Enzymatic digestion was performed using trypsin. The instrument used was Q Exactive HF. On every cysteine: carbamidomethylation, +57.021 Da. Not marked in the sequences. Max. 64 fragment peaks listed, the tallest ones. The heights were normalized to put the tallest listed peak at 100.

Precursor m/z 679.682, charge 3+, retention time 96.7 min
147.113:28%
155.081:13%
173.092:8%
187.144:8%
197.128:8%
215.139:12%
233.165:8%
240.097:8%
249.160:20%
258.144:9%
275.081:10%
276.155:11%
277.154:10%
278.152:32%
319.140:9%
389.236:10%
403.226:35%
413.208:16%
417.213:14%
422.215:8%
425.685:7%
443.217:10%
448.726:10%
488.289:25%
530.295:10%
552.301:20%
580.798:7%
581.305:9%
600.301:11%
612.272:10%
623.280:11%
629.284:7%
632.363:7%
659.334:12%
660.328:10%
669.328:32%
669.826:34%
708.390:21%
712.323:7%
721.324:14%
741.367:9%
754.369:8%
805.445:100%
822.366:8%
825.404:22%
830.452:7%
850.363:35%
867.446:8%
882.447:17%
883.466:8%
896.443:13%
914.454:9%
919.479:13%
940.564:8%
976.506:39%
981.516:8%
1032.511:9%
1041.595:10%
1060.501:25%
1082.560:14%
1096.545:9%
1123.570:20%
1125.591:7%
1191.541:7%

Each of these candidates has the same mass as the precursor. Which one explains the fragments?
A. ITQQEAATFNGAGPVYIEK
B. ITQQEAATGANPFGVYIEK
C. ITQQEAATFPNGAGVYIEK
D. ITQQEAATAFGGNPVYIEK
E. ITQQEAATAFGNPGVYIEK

E: ITQQEAATAFGNPGVYIEK. For the b and y ions, the match counts are 8 for A, 7 for B, 7 for C, 10 for D and 13 for E.

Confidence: 99%
Fragment ions:
- y1, 147.113
- y2, 276.155
- y3, 389.236
- y4, 552.301
- y6, 708.390
- y7, 805.445
- y7^2, 403.226
- y8, 919.479
- y9, 976.506
- y10, 1123.570
- b2, 215.139
- b5, 600.301
- b9, 914.454
- y2-H2O, 258.144
- b2-H2O, 197.128
- b8-H2O, 825.404
- b9-H2O, 896.443
- a2, 187.144
- int PG, 155.081
- int AT, 173.092
- int YI-CO, 249.160
- int YI, 277.154
- int FGN, 319.140
- int PGVY, 417.213
- int PGVYI, 530.295
- int PGVYIE, 659.334